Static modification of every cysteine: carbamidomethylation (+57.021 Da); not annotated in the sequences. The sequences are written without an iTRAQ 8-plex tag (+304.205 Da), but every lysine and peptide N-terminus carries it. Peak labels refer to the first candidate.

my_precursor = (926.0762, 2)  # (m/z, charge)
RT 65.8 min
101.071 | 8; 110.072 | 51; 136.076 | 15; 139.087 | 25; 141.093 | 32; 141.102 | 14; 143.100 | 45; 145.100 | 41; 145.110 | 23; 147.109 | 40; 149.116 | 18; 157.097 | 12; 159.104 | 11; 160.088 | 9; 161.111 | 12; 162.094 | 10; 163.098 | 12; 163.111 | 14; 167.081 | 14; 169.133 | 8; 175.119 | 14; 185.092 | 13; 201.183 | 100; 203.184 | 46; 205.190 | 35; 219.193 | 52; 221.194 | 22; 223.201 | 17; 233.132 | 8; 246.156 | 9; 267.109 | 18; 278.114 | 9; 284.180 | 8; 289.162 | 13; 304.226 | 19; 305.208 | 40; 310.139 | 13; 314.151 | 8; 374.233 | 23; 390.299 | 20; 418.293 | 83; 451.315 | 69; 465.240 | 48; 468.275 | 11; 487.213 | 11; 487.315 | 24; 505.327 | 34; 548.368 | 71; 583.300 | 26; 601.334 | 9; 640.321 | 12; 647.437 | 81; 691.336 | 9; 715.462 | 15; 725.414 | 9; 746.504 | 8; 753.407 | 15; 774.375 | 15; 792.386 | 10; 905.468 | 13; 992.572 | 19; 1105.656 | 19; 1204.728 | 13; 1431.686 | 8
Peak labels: y1 +K at 451.32 | y3 +PV at 647.44 | y4 +V at 746.50 | y6^2 +NL at 487.32 | b1 +L at 418.29 | b2 +S at 505.33 | b4 +PI at 715.46 | b6 +YN at 992.57 | b7 +L at 1105.66 | b8 +V at 1204.73 | a1 at 390.30 | PIYNL internal at 601.33 | Y immonium at 136.08
Call: LSPIYNLVPVK (confidence 99%)
Modifications: only the fixed ones
Chemical formula: C74[13C]14H147N19[15N]2O21
Explained intensity: 27%
Cleavages seen: 8 of 10
Species: Homo sapiens
Precursor neutral mass: 1850.138 Da
Order not fixed by the main ion series: P3-I4, P9-V10

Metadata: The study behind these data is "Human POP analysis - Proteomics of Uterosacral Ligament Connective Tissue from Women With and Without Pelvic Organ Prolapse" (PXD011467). This sample is of Homo sapiens origin. Experimental condition: material: uterosacral ligament connective tissue. Proteolysis was carried out with trypsin. The instrument in this experiment was Q Exactive.